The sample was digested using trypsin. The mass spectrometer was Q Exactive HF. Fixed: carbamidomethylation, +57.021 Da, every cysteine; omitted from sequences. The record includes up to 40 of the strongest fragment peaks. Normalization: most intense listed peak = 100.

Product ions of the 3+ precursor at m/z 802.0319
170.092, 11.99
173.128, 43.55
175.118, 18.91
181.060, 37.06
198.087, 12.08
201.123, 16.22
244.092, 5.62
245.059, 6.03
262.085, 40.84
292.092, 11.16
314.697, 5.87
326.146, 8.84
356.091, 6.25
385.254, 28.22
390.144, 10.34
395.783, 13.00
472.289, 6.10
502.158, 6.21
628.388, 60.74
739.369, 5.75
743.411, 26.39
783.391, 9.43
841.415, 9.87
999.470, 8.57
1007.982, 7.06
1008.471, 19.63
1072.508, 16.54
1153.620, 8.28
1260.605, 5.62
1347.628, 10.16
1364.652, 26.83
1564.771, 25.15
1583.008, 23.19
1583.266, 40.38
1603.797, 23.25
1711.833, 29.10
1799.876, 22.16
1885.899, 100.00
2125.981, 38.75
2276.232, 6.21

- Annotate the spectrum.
  173.128 int. SL-CO, 175.118 y1, 198.087 b2-CH4SO, 201.123 int. SL, 245.059 b2-NH3, 262.085 b2, 314.697 y5++, 326.146 b3-CH4SO, 385.254 y3, 390.144 b3, 502.158 b4-NH3, 628.388 y5, 739.369 y13++, 743.411 y6, 841.415 y7-NH3, 999.470 y18-NH3++, 1007.982 y18++, 1260.605 y11-NH3, 1347.628 y12-NH3, 1364.652 y12, 1564.771 y14, 1711.833 y15, 1885.899 y17, 2125.981 y19-NH3

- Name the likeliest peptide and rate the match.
  NM(+15.99)QESSFSLSGAQYDDSRPIR (prob. 99%)

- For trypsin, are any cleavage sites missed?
  Zero.

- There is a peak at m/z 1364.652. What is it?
  Ion: y12. m/z: 1364.652. Corresponds to the last 12 residues (SGAQYDDSRPIR), charge 1+.